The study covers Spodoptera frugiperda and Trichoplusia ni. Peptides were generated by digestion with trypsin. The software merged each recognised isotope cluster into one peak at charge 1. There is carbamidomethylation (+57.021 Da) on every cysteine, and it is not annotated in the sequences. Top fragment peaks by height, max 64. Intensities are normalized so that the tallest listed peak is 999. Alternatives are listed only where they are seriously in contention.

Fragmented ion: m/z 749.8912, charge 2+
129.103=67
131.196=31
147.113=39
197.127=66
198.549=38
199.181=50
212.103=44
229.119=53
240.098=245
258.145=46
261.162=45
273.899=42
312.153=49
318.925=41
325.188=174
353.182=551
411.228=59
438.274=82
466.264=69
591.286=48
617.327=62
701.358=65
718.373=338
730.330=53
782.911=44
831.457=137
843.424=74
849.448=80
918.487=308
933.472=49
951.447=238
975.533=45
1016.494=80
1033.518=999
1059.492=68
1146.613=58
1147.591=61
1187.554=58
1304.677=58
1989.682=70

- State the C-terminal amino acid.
  Lysine (K)

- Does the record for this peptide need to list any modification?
  Yes. Modification entry: cyclisation to pyroglutamate on the N-terminus.

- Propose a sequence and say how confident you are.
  {"(pyro)-QQLIDSLTNQVEK": "high, 99%"}

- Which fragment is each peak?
  1033.52 (y9), 353.18 (b3), 718.37 (y6), 918.49 (y8), 240.10 (b2), 325.19 (a3), 831.46 (y7), 438.27 (a4), 1016.49 (y9-NH3), 466.26 (b4), 129.10 (y1-H2O), 617.33 (y5), 229.12 (internal-ID), 258.15 (y2-H2O), 212.10 (a2), 147.11 (y1)